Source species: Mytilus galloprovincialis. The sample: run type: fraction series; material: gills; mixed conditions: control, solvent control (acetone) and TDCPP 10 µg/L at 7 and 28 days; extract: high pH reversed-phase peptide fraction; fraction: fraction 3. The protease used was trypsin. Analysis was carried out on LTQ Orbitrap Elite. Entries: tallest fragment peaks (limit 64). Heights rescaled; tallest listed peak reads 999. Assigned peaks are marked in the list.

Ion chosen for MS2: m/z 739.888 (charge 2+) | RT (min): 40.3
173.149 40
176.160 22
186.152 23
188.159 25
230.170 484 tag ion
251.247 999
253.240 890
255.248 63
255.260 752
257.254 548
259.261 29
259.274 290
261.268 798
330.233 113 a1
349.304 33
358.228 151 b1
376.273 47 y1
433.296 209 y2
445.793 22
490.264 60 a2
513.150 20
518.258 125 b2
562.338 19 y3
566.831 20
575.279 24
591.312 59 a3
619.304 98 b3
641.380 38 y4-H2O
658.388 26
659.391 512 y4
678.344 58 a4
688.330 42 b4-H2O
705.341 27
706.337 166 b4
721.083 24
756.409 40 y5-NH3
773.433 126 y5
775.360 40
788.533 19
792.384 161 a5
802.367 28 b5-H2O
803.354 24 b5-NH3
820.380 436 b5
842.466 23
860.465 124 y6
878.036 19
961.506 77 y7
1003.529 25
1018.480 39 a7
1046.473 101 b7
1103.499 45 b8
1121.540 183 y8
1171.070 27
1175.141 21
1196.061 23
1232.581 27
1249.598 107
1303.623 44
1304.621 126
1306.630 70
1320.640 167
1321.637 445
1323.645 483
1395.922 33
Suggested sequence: [TMT6plex]-QC[Carbamidomethyl]TSNPEGK[TMT6plex]
Confidence in the match: 0.99
Modifications: a TMT 6/10/11-plex tag on the N-terminus, carbamidomethylation on C2 and a TMT 6/10/11-plex tag on K9; Theoretical neutral mass: 1477.7601 Da; Matched intensity: 36%; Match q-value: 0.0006; Protein's organism: Mytilus galloprovincialis; Measured neutral mass: 1477.761 Da